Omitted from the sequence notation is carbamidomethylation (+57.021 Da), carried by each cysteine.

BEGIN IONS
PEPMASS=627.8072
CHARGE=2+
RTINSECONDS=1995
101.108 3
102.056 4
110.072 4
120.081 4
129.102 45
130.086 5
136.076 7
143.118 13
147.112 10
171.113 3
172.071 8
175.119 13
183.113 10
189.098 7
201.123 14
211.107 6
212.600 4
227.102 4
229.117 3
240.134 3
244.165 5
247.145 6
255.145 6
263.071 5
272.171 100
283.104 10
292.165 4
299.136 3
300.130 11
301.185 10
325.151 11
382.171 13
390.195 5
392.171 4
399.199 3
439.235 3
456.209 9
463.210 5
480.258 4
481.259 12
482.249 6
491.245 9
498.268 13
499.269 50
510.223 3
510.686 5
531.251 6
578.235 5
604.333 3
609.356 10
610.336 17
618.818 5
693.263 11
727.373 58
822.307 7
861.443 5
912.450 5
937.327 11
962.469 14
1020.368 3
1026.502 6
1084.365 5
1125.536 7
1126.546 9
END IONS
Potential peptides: {"EVNGQPVGSDPR": "near certain"}
Mods: none; Molecular formula: C51H83N17O20; Stretches of unproven order: E1-V2, G4-Q5, P6-V7, G8-D10
Interpreted peaks: {"a1": 102.056, "y1": 175.119, "a2": 201.123, "b2-H2O": 211.107, "b2": 229.117, "y2-NH3": 255.145, "y2": 272.171, "int. NGQ": 300.130, "b3-H2O": 325.151, "b4-H2O": 382.171, "int. VNGQ": 399.199, "int. PVGSD": 456.209, "b5-H2O": 510.223, "y5": 531.251, "y7": 727.373, "y9": 912.450, "y10": 1026.502}
Another precursor seems to contribute: GIM(ox)DEDDACGR (2+, m/z 627.74): b2 171.113, y3 392.171, y4 463.210, y5 578.235, y6 693.263, y7 822.307, y8 937.327, y9 1084.365

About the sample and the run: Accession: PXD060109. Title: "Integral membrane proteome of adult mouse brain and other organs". Sample origin: Mus musculus. Recorded for this sample: genotype: wild type; material: lung; extract: integral membrane fraction (carbonate-extracted); time: adult. Proteins were subjected to digestion with trypsin.